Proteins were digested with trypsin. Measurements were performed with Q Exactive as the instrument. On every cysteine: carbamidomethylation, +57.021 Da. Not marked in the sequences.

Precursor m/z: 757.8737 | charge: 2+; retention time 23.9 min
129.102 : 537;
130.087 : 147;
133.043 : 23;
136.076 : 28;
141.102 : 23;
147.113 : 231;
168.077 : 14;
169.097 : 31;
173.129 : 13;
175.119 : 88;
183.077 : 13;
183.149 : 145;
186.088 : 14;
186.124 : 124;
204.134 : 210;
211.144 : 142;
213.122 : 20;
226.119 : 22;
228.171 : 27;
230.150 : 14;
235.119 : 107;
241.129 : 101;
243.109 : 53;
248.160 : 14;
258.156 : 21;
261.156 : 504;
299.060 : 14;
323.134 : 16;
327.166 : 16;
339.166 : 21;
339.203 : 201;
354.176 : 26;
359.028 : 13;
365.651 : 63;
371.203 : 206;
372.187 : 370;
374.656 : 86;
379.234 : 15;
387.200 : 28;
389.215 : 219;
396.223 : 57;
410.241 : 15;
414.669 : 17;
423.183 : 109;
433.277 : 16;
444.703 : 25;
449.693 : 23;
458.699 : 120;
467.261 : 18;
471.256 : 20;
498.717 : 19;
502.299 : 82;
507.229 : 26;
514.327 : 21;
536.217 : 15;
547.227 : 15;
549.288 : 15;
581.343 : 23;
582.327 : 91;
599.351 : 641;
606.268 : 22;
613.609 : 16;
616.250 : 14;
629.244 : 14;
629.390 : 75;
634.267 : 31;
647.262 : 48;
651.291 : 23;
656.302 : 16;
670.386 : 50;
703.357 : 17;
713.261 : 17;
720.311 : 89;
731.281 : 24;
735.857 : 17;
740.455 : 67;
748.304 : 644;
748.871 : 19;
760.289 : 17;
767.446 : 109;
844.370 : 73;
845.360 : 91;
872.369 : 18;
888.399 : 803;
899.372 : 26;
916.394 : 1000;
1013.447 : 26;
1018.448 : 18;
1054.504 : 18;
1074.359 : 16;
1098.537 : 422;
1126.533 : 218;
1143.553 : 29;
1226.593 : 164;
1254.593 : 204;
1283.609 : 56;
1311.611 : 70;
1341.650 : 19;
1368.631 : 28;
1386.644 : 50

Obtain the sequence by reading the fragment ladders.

The 2+ precursor at m/z 757.8737 corresponds to a neutral mass of 1513.733 Da.

y ions read from the C-terminal end; the starting point is water plus a proton (19.018):
y1 147.113: +128.095 = K
y2 204.134: +57.021 = G
y3 261.156: +57.022 = G
y4 389.215: +128.059 = Q
y5 502.299: +113.084 = L/I
y6 599.351: +97.052 = P
y7 670.386: +71.035 = A
y8 767.446: +97.060 = P
From the last y ion to the whole peptide (MH+): 747.29 = residues left unassigned

b ladder from the N-terminus, baseline proton = 1.007:
b2 258.156: +257.149 = possibly E + K, or R + T
b3 387.200: +129.044 = E
b4 547.227: +160.027 = C(+57.02)
b5 634.267: +87.040 = S
b6 748.304: +114.037 = N
b7 845.360: +97.056 = P
b8 916.394: +71.034 = A
b9 1013.447: +97.053 = P
b10 1126.533: +113.086 = L/I
b11 1254.593: +128.060 = Q
b12 1311.611: +57.018 = G
b13 1368.631: +57.020 = G
Remaining mass between the last b ion and MH+ - H2O: 128.10 = K

Partial sequence: <257.149>ECSNPAPLQGGK. Any L could be I.

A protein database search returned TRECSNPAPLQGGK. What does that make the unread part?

TR weighs 257.149, for the gap of 257.149.
Whole peptide: calculated 1513.731 Da, measured 1513.733.

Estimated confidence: 99%
Fragment annotation: 129.102 (y_1-H2O), 130.087 (y_1-NH3), 133.043 (C(cam) immonium), 141.102 (int PA-CO), 147.113 (y_1), 169.097 (int PA), 183.149 (int PL-CO), 186.088 (int QG), 186.124 (y_2-H2O), 204.134 (y_2), 211.144 (int PL), 241.129 (b_2-NH3), 243.109 (int QGG), 258.156 (b_2), 261.156 (y_3), 339.203 (int PLQ), 371.203 (y_4-H2O), 372.187 (y_4-NH3), 379.234 (int PAPL), 387.200 (b_3), 389.215 (y_4), 396.223 (int PLQG), 410.241 (int APLQ), 414.669 (b_7-NH3²⁺), 423.183 (b_7²⁺), 449.693 (b_8-H2O²⁺), 458.699 (b_8²⁺), 498.717 (b_9-NH3²⁺), 502.299 (y_5), 507.229 (b_9²⁺), 547.227 (b_4), 582.327 (y_6-NH3), 599.351 (y_6), 606.268 (a_5), 616.250 (b_5-H2O), 634.267 (b_5), 656.302 (b_12²⁺), 670.386 (y_7), 720.311 (a_6), 731.281 (b_6-NH3), 748.304 (b_6), 748.871 (precursor-H2O²⁺), 767.446 (y_8), 845.360 (b_7), 888.399 (a_8), 899.372 (b_8-NH3), 916.394 (b_8), 1013.447 (b_9), 1098.537 (a_10), 1126.533 (b_10), 1226.593 (a_11), 1254.593 (b_11), 1283.609 (a_12), 1311.611 (b_12), 1368.631 (b_13)